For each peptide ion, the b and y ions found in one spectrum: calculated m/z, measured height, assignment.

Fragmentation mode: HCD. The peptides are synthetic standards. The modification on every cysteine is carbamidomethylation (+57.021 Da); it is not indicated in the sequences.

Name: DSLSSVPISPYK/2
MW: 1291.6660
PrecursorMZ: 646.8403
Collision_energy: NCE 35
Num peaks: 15
147.113 130 y1+
203.066 190 b2+
310.176 100 y2+
316.150 100 b3+
352.703 60 y6++
403.182 80 b4+
407.229 679 y3+
490.214 10 b5+
494.261 420 y4+
607.345 30 y5+
704.398 999 y6+
803.466 120 y7+
890.498 180 y8+
977.530 300 y9+
1090.614 30 y10+

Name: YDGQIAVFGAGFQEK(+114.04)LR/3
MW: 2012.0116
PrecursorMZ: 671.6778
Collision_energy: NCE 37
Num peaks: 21
175.119 390 y1+
279.098 559 b2+
288.203 230 y2+
336.119 140 b3+
464.178 230 b4+
467.759 70 y6++
530.341 390 y3+
577.262 90 b5+
633.833 90 y10++
648.299 130 b6+
659.383 719 y4+
747.367 120 b7+
787.442 869 y5+
934.510 350 y6+
951.457 40 b9+
991.532 909 y7+
1062.569 360 y8+
1119.591 999 y9+
1266.659 759 y10+
1365.727 170 y11+
1436.765 130 y12+

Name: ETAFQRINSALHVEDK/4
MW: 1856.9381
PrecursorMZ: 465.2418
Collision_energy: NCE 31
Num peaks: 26
147.113 320 y1+
231.098 40 b2+
262.140 410 y2+
314.158 440 y5++
370.701 150 y6++
391.182 180 y3+
406.219 60 y7++
427.902 330 y11+++
449.735 120 y8++
470.588 999 y12+++
490.251 460 y4+
506.757 90 y9++
519.611 889 y13+++
543.290 430 y14+++
563.299 30 y10++
576.972 40 y15+++
627.310 539 y5+
641.349 120 y11++
684.855 10 b12++
705.378 210 y12++
740.394 230 y6+
778.913 150 y13++
811.431 70 y7+
814.431 30 y14++
898.463 60 y8+
1012.506 20 y9+

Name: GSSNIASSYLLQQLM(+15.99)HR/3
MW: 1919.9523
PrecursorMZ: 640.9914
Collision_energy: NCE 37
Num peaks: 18
145.061 272 b2+
175.119 519 y1+
312.178 415 y2+
346.136 182 b4+
459.220 610 b5+
471.253 156 y7++
527.795 221 y8++
572.297 441 y4+
609.327 221 y9++
652.843 143 y10++
696.359 298 y11++
700.356 688 y5+
731.877 272 y12++
828.414 999 y6+
941.499 882 y7+
1054.583 285 y8+
1217.646 143 y9+
1304.678 78 y10+